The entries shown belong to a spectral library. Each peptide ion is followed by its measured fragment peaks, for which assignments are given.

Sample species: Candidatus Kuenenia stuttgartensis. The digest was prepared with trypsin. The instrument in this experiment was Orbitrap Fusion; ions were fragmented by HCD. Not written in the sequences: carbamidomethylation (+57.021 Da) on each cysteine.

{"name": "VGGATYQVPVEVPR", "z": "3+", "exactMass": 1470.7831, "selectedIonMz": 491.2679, "peaks": {"129.067": [2, "int. GA"], "129.103": [2, "a2"], "136.077": [12, "imm. Y"], "143.119": 7, "157.098": [1, "b2"], "169.135": [12, "int. VP-CO"], "175.120": [3, "y1"], "178.054": 5, "183.114": 2, "197.130": [7, "int. VP"], "199.182": 5, "214.120": [1, "b3"], "227.177": 2, "228.136": [2, "int. QV"], "237.125": [2, "int. TY-CO"], "255.147": [7, "y2-NH3"], "257.162": [2, "a4"], "261.141": 2, "262.058": 2, "265.120": [2, "int. TY"], "269.126": 4, "272.173": [6, "y2"], "285.158": [2, "b4"], "287.137": [2, "int. GGAT"], "292.131": [6, "int. YQ"], "294.030": 3, "323.173": 2, "326.173": [8, "int. PVE"], "341.184": 2, "348.708": [20, "y6^2+"], "358.211": [1, "a5"], "368.195": [10, "b5-H2O"], "371.242": [11, "y3"], "386.206": [5, "b5"], "393.180": [3, "int. TYQ"], "425.242": [4, "int. VPVE"], "432.190": 3, "450.201": 2, "479.228": 4, "482.275": [2, "y4-H2O"], "486.238": 2, "500.286": [27, "y4"], "521.275": [3, "a6"], "531.260": [8, "b6-H2O"], "549.270": [5, "b6"], "560.250": 2, "566.297": 6, "578.261": 2, "589.345": 2, "599.355": [18, "y5"], "623.348": 4, "632.306": 2, "642.292": 3, "649.334": [2, "a7"], "659.319": [7, "b7-H2O"], "660.383": 3, "677.330": [8, "b7"], "696.408": [100, "y6"], "753.402": 2, "789.426": 4, "795.477": [6, "y7"], "810.423": 6, "902.511": 2, "923.537": [2, "y8"]}}
Estimated probability: 99%

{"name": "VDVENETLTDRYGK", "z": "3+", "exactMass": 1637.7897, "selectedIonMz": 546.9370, "peaks": {"129.103": [13, "y1-H2O"], "136.077": [7, "imm. Y"], "143.119": 10, "147.114": [10, "y1"], "169.098": 31, "173.130": 7, "178.054": 29, "187.109": [85, "a2"], "187.145": [7, "int. TL-CO"], "197.130": [8, "int. TL-H2O"], "199.145": 6, "201.125": [33, "int. VE-CO"], "204.136": [12, "y2"], "213.161": 8, "215.104": [77, "b2"], "215.140": [10, "int. TL"], "216.099": [11, "int. EN-CO"], "226.084": [17, "int. EN-H2O"], "229.120": [19, "int. VE"], "244.094": [28, "int. EN"], "296.199": 31, "314.173": [7, "b3"], "314.209": 16, "327.132": 8, "334.163": 6, "343.163": [9, "int. VEN"], "344.147": [10, "int. DVE"], "355.127": 8, "367.200": [8, "y3"], "395.268": 9, "456.175": 8, "477.259": [11, "y8^2+"], "523.302": [30, "y4"], "532.775": [10, "y9-H2O^2+"], "541.781": [9, "y9^2+"], "587.234": 7, "589.797": [6, "y10-H2O^2+"], "590.289": [8, "y10-NH3^2+"], "598.803": [47, "y10^2+"], "611.282": 8, "638.329": [27, "y5"], "645.314": 7, "654.319": [34, "y11-H2O^2+"], "662.366": 9, "663.324": [51, "y11^2+"], "663.369": 14, "695.412": 7, "712.859": [50, "y12^2+"], "721.367": [10, "y6-H2O"], "739.378": [100, "y6"], "754.301": 9, "761.366": [10, "y13-H2O^2+"], "761.863": [12, "y13-NH3^2+"], "770.372": [59, "y13^2+"], "852.462": [69, "y7"], "867.386": 10, "935.501": [9, "y8-H2O"], "953.511": [84, "y8"], "1064.543": [8, "y9-H2O"], "1082.553": [29, "y9"], "1179.581": [7, "y10-NH3"], "1196.597": [38, "y10"], "1308.618": [7, "y11-NH3"], "1325.640": [13, "y11"]}}
Estimated probability: 99%

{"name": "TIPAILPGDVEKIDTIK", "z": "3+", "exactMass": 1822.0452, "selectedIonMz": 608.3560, "peaks": {"120.082": 7, "129.103": [14, "y1-H2O"], "130.087": [10, "y1-NH3"], "141.103": 31, "143.119": 14, "147.114": [23, "y1"], "155.082": 6, "157.135": 5, "169.098": 75, "178.054": 5, "185.130": 11, "187.145": [100, "a2"], "199.182": 10, "210.027": 4, "215.140": [16, "b2"], "227.177": 6, "235.109": 34, "246.183": 6, "256.204": 7, "263.104": 4, "270.110": [13, "int. PGD"], "282.183": [86, "int. IPA"], "361.247": [11, "y3"], "367.273": 20, "369.179": [5, "int. PGDV"], "395.268": [25, "int. IPAI"], "399.153": 8, "442.305": 28, "473.287": [6, "y8^2+"], "476.275": [6, "y4"], "477.272": 87, "498.222": [6, "int. PGDVE"], "512.238": 11, "536.982": [40, "y15^3+"], "555.390": 5, "559.312": [6, "y10^2+"], "565.314": 4, "589.359": [11, "y5"], "598.834": [8, "y11-H2O^2+"], "626.318": [6, "int. PGDVEK"], "664.380": [52, "y12^2+"], "684.408": 4, "708.361": 6, "717.455": [13, "y6"], "720.924": [15, "y13^2+"], "739.403": 7, "756.442": [16, "y14^2+"], "799.461": 11, "804.969": [9, "y15^2+"], "807.430": 4, "846.498": [16, "y7"], "854.431": 11, "856.483": 29, "895.505": 6, "922.521": 7, "945.567": [8, "y8"], "953.536": 23, "955.480": 8, "1050.553": 6, "1068.564": 18, "1117.617": [11, "y10"], "1196.660": [5, "y11-H2O"], "1214.670": [91, "y11"], "1327.754": [8, "y12"]}}
Estimated probability: 99%

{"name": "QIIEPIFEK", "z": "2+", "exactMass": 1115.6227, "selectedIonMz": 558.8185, "peaks": {"120.082": [19, "imm. F"], "129.067": 7, "129.103": [13, "y1-H2O"], "130.087": [6, "y1-NH3"], "136.076": 8, "143.119": 5, "147.114": [16, "y1"], "157.134": 6, "159.093": 8, "159.114": 13, "173.129": 6, "173.473": 5, "175.120": 8, "178.054": 6, "183.150": [7, "int. PI-CO"], "185.130": 12, "187.109": 17, "189.125": 6, "196.146": 29, "197.130": 24, "199.182": [5, "int. II-CO"], "201.125": 7, "211.145": [8, "int. PI"], "213.161": 5, "214.156": [36, "a2"], "215.140": [11, "int. IE-CO"], "224.141": [18, "b2-H2O"], "227.177": [7, "int. II"], "228.135": 5, "242.151": [12, "b2"], "243.135": [18, "int. IE"], "254.151": 14, "258.146": [15, "y2-H2O"], "272.162": 9, "276.157": [9, "y2"], "298.214": 7, "310.214": 6, "315.168": 8, "325.225": 6, "337.225": [6, "b3-H2O"], "338.209": [12, "b3-NH3"], "343.236": 6, "353.220": 14, "358.214": [6, "int. PIF"], "403.141": 5, "423.226": [33, "y3"], "466.268": [15, "b4-H2O"], "487.258": [13, "int. EPIF"], "516.244": 10, "536.310": [5, "y4"], "549.816": [56, "parent-H2O^2+"], "600.818": 6, "633.364": [100, "y5"], "644.340": 6, "676.406": [14, "b6-H2O"], "693.857": 6, "694.359": 7, "733.377": 8, "744.397": [22, "y6-H2O"], "762.407": [27, "y6"], "814.446": 12, "823.475": [7, "b7-H2O"], "875.492": [50, "y7"], "952.519": [7, "b8-H2O"]}}
Estimated probability: 99%